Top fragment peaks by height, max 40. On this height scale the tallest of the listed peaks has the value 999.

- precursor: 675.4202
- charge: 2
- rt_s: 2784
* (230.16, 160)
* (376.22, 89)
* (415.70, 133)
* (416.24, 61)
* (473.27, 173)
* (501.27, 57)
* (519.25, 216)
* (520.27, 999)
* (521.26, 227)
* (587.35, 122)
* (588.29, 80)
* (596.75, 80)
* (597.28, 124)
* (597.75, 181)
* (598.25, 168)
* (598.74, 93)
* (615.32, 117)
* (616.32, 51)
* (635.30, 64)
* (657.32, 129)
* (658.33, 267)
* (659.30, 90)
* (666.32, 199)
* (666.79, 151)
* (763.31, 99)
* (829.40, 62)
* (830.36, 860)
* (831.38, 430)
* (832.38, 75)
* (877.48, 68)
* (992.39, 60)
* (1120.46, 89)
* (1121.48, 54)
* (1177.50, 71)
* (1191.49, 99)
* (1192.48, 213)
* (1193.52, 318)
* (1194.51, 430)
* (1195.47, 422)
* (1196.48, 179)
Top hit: [TMT6plex]-K[TMT6plex]AGDGSK[TMT6plex]
Assignment confidence: 70%
Other possibilities: -
Precursor neutral mass: 1348.826 Da
Peak identities:
520.27,y3
830.36,b4
831.38,b4 iso1
658.33,b2
521.26,y3 iso1
666.32,parent-H2O++
415.70,b4++
587.35,b1
763.31,y6
659.30,b2 iso1
376.22,y1
635.30,y4

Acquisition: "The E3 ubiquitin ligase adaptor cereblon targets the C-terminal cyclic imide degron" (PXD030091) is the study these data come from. The study's record names Homo sapiens and Bos taurus. Sample details: strain: MM.1S; material: cells. The enzyme used for digestion was trypsin. The mass spectrometer used was Orbitrap Fusion Lumos, with CID as the fragmentation method. Fragments were measured at unit resolution, so match them within 0.5 m/z.